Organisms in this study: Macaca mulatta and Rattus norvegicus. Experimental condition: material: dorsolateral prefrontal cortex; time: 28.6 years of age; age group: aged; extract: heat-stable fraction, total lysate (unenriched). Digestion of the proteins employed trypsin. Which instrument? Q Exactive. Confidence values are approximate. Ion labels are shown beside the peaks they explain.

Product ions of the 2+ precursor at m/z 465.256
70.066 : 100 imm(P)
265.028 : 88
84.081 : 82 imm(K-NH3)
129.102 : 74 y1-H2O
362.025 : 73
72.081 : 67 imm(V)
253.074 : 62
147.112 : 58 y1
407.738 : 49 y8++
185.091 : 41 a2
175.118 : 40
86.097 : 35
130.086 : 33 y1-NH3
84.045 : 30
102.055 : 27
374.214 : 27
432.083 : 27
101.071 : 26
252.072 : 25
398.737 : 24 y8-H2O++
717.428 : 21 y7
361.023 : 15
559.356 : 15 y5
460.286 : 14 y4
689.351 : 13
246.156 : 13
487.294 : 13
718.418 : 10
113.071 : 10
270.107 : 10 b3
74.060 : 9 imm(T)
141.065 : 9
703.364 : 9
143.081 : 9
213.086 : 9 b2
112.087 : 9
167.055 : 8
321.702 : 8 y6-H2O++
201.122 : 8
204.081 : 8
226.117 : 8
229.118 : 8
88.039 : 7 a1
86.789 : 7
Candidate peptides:
#1 DPGTVANKK | 99%
PTMs: none | Elemental formula: C39H68N12O14 | Theoretical neutral mass: 928.4978 Da | Intensity explained: 50% | Backbone bonds with an ion: 6 of 8 | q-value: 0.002 | Measured neutral mass: 928.497 Da | Order taken from the database: A6-K8